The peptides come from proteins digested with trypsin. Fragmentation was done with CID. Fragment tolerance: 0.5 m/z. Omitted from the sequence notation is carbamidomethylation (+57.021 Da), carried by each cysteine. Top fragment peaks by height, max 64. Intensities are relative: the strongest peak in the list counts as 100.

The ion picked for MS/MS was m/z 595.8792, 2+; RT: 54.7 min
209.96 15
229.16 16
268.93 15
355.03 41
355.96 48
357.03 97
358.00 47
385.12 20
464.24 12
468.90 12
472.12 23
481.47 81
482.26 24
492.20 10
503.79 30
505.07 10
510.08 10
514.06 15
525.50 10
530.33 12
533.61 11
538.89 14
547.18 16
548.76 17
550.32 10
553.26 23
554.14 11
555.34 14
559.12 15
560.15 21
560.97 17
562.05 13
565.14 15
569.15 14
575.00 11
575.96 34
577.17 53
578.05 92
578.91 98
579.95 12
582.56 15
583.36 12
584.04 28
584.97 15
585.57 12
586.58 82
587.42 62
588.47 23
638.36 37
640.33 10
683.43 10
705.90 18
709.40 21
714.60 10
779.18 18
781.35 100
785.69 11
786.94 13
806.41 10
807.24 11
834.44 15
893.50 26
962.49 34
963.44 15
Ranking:
* TPVALAPIAKPL: fairly high, 95%
Elemental formula: C57H99N13O14
Intensity explained: 27%
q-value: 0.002
Identified fragments: 229.16 = y2, 357.03 = y3, 638.36 = y6, 709.40 = y7, 355.03 = y7^2, 893.50 = y9, 482.26 = b5, 553.26 = b6, 834.44 = b9, 962.49 = b10, 464.24 = b5-18, 586.58 = prec-18^2, 554.14 = b6+i, 963.44 = b10+i